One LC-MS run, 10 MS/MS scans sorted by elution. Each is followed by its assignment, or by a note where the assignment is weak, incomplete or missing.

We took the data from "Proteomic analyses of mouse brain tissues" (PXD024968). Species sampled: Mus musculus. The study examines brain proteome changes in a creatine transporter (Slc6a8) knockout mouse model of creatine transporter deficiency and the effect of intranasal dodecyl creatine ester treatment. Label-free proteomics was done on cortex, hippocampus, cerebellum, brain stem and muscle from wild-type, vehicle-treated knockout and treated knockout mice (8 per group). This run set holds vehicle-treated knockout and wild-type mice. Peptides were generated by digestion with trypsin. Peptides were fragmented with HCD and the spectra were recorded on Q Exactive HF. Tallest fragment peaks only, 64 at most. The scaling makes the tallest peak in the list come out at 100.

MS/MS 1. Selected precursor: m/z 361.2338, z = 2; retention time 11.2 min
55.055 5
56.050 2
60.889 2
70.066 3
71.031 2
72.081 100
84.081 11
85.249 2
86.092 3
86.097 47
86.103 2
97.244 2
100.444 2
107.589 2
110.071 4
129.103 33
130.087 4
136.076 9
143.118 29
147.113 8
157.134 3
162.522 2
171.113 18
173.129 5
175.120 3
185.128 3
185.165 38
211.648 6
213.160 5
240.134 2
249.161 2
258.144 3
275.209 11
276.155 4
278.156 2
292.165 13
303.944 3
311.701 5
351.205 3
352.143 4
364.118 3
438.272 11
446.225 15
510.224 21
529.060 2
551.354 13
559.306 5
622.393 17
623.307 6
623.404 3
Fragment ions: no assignments
Potential peptides: none found

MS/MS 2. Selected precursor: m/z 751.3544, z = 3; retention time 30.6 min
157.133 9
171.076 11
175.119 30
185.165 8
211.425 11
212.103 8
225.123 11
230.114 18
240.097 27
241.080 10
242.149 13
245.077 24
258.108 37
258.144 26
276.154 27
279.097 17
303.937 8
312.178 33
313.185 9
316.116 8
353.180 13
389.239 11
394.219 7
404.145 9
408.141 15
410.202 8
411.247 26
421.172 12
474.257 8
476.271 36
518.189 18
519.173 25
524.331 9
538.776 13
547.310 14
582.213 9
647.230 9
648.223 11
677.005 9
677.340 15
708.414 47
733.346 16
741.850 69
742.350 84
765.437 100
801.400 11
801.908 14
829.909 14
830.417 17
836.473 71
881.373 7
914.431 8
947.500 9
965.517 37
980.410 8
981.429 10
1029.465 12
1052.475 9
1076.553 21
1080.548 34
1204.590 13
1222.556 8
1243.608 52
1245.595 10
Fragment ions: no assignments
Potential peptides: unidentified
A peptide near this m/z would explain some peaks: QEYDEAGPSIVHR [z=2] - y1 175.12, b2 258.11, y2 312.18, y3 411.25, b3 421.17, y4 524.33, y6 708.41, y7 765.44, y8 836.47, y9 965.52, y10 1080.55, y11 1243.61

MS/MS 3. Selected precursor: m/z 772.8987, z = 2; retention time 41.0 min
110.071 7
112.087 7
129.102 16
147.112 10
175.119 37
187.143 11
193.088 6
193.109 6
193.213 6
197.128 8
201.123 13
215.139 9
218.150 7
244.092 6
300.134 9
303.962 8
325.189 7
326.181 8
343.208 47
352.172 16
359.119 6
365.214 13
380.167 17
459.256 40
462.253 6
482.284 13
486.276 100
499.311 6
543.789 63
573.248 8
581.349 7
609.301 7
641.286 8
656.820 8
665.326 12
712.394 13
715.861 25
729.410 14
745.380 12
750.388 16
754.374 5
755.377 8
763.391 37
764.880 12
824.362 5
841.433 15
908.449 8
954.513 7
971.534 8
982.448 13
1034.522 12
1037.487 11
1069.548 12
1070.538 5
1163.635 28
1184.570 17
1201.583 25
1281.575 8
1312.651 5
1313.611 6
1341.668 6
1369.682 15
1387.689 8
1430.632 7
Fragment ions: no assignments
Potential peptides: none found

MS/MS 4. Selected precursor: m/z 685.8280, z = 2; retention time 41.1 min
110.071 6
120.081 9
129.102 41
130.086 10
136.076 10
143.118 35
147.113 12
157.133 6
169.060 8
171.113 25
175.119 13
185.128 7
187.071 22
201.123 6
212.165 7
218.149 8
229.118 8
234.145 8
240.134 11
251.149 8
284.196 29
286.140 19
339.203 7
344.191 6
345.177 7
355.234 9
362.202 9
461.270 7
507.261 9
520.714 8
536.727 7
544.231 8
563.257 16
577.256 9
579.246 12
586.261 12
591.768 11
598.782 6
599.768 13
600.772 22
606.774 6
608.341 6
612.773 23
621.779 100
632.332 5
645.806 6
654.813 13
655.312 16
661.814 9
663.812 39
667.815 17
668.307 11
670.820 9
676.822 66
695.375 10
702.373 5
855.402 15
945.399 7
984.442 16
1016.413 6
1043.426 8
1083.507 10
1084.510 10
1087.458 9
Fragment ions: no assignments
Potential peptides: no peptide assigned

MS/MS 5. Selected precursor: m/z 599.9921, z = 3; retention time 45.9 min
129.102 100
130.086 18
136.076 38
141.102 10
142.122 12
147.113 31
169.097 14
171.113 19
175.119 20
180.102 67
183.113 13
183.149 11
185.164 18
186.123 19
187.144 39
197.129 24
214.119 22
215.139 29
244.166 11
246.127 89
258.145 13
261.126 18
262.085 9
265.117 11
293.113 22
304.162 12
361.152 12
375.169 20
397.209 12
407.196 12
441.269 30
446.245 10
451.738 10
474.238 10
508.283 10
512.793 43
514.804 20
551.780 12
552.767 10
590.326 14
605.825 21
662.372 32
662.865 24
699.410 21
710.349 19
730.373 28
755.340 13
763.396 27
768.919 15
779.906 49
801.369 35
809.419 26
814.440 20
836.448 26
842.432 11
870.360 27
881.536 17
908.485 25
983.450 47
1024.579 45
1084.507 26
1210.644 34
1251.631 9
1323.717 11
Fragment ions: no assignments
Potential peptides: no confident match
A peptide near this m/z would explain some peaks: IM(ox)NVIGEPIDERGPIK [z=3] - y1 147.11, b2 261.13, b3 375.17, b4 474.24, y6 699.41, y7 814.44, y9 1024.58, y11 1210.64

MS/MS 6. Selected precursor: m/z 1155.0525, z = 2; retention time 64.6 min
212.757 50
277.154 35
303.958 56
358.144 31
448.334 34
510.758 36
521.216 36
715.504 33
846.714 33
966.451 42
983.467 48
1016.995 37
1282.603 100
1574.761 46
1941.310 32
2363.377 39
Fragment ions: no assignments
Potential peptides: none found

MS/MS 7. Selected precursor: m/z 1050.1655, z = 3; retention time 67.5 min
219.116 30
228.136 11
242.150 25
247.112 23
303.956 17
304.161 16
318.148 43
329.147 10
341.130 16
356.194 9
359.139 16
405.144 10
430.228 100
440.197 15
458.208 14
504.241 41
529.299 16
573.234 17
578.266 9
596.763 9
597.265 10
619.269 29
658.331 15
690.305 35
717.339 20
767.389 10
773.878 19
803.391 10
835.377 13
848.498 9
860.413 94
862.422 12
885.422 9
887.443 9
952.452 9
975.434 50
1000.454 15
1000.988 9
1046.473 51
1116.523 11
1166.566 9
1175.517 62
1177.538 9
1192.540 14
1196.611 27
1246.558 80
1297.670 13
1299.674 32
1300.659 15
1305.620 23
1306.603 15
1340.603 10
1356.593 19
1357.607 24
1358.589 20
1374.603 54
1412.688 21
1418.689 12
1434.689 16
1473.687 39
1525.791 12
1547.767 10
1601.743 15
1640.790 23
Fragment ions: no assignments
Potential peptides: unassigned
A peptide near this m/z would explain some peaks: M(ox)VALM(ox)QEKNDLQLQVQAEADGLADAEER [z=3] - b2 247.11, y2 304.16, b3 318.15, y4 504.24, b5 578.27, y5 619.27, y6 690.31, y7 803.39, y8 860.41, y9 975.43, y10 1046.47, y11 1175.52, b10 1192.54, y12 1246.56, b11 1305.62, y14 1473.69, y15 1601.74

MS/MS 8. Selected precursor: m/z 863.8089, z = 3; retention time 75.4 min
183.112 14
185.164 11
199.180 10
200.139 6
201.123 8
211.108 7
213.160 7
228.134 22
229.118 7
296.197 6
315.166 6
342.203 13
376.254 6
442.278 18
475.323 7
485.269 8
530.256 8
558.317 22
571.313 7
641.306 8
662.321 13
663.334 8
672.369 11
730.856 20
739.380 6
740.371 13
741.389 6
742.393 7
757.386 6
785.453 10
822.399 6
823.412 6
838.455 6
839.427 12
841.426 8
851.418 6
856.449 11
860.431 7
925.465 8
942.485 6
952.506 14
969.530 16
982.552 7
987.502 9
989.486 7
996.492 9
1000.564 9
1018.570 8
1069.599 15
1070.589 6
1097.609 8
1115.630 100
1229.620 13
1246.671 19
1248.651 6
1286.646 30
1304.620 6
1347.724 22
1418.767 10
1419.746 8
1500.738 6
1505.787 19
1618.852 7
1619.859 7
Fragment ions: no assignments
Potential peptides: no reliable match

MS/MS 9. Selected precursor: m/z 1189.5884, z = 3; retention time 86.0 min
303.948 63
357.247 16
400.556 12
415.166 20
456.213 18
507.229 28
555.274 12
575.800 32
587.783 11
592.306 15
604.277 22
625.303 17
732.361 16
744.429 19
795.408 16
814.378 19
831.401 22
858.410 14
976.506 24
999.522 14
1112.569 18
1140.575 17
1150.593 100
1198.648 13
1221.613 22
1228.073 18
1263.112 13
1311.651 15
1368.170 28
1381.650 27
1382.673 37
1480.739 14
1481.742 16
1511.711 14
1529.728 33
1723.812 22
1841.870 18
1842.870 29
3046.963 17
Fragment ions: no assignments
Potential peptides: unknown
A peptide near this m/z would explain some peaks: NPPFFDIPLAPMDAVVGESADLEC(cam)HVTGTQPIK [z=3] - y3 357.25, y7 744.43, b7 831.40, y10 1140.58, y17 1841.87

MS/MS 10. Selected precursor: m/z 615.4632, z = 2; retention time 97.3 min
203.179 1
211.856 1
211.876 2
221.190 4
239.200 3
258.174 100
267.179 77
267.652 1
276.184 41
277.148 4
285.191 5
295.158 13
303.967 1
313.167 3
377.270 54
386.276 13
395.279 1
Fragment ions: no assignments
Potential peptides: no peptide assigned